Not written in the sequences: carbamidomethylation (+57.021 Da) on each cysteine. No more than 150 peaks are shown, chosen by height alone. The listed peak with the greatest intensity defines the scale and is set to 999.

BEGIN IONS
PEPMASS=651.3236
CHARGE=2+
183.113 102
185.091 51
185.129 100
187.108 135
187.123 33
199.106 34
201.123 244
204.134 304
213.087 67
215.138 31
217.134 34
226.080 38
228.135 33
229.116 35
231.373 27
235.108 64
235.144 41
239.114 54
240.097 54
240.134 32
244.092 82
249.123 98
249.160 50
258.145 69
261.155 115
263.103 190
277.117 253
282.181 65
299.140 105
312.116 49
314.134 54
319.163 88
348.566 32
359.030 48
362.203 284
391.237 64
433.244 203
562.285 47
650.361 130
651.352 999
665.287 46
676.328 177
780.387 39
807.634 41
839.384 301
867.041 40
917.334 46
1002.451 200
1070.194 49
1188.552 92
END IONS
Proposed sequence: ISVYYNEATGGK 0.99
Modified residues: none
Precursor error: +2.1 ppm
Explained intensity: 43%
From protein: Tubulin beta chain (TUBB, P07437)
Position in protein: 47-58
Organism: Homo sapiens
Neutral mass: 1300.633 Da
Stretches of unproven order: G11-K12
Annotation: 183.11 = b(2)-H2O+, 187.11 = y(2)-NH3+, 201.12 = b(2)+, 204.13 = y(2)+, 226.08 = int. NE-H2O, 244.09 = int. NE, 261.16 = y(3)+, 282.18 = b(3)-H2O+, 362.20 = y(4)+, 433.24 = y(5)+, 562.29 = y(6)+, 676.33 = y(7)+, 839.38 = y(8)+, 1002.45 = y(9)+, 1188.55 = y(11)+

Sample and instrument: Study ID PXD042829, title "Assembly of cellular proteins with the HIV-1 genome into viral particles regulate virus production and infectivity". Sample source (organism): Homo sapiens. Conditions of this sample: strain: SupT1; material: whole-cell lysate; dataset: whole-cell proteome. Cleavage enzyme: trypsin. The instrument in this experiment was Q Exactive. Processing: isotope clusters collapsed and converted to charge 1; other peaks left as measured.